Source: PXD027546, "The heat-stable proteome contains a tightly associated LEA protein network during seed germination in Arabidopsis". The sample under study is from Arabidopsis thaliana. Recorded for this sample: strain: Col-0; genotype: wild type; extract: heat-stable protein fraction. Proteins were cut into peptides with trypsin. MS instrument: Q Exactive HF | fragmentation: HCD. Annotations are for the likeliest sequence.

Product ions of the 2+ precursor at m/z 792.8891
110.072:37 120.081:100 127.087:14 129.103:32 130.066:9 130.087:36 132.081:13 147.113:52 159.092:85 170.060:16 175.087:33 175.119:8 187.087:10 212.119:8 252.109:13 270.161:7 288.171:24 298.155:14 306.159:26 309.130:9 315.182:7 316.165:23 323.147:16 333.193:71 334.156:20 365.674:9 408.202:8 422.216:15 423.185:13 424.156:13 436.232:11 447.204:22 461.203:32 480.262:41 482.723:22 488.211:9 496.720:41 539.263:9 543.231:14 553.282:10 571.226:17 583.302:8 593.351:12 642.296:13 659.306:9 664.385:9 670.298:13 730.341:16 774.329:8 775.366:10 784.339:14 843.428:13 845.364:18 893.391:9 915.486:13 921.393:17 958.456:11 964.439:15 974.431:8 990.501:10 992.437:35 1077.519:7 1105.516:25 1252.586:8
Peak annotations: 147.113: y1 +K, 333.193: y2 +W, 480.262: y3 +F, 593.351: y4 +I, 664.385: y5 +A, 915.486: y7 +NH, 571.226: b6, 670.298: b7 +V, 784.339: b8 +N, 921.393: b9 +H, 461.203: b9²⁺, 992.437: b10 +A, 496.720: b10²⁺, 1105.516: b11 +I, 1252.586: b12 +F, 129.103: y1-H2O, 130.087: y1-NH3, 315.182: y2-H2O, 316.165: y2-NH3, 974.431: b10-H2O, 488.211: b10-NH3²⁺, 543.231: a6, 964.439: a10, 1077.519: a11, 252.109: int NH, 306.159: int FW-CO, 309.130: int GGGH, 323.147: int NHA, 334.156: int FW, 408.202: int GHVN, 422.216: int VNHA, 436.232: int NHAI, 110.072: immonium H, 120.081: immonium F, 159.092: immonium W
Sequence: FN(+0.98)GGGHVNHAIFWK (98%)
PTMs: deamidation on N2 | Explained intensity: 70% | Order taken from the database: F1-H6